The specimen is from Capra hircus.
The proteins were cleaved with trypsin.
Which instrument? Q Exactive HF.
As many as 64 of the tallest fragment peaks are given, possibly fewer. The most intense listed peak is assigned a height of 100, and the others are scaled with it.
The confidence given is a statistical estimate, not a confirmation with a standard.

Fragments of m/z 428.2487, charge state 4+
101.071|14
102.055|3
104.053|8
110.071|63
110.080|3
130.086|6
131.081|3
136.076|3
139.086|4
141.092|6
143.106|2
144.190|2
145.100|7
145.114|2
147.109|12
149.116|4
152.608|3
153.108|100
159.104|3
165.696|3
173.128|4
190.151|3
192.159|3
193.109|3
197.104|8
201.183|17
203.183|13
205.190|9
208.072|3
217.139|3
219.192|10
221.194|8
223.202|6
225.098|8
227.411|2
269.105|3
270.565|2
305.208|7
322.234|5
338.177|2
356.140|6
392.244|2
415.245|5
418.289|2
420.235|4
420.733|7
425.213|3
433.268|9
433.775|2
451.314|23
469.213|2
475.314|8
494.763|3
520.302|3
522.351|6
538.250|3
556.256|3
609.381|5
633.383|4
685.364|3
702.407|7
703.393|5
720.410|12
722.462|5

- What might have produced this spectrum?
  (itraq8)-QSLSHMLSAK(itraq8) 99%

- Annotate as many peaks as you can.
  {"110.07": "imm(H)", "451.31": "y_1", "101.07": "imm(Q)", "720.41": "b_4", "433.27": "b_1", "104.05": "imm(M)", "702.41": "b_4-H2O", "305.21": "cleaved tag", "522.35": "y_2", "609.38": "y_3", "703.39": "b_4-NH3", "722.46": "y_4", "420.24": "b_5-H2O++", "633.38": "b_3", "425.21": "int(SLSH)", "494.76": "b_6++", "520.30": "b_2", "338.18": "int(LSH)"}

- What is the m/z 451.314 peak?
  The ion observed at m/z 451.314 is y_1. It represents the last residue (K), charge 1+.

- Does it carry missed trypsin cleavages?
  No, none.

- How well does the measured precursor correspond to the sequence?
  The calculated m/z equals 428.2512; accordingly, the error equals -5.8 ppm.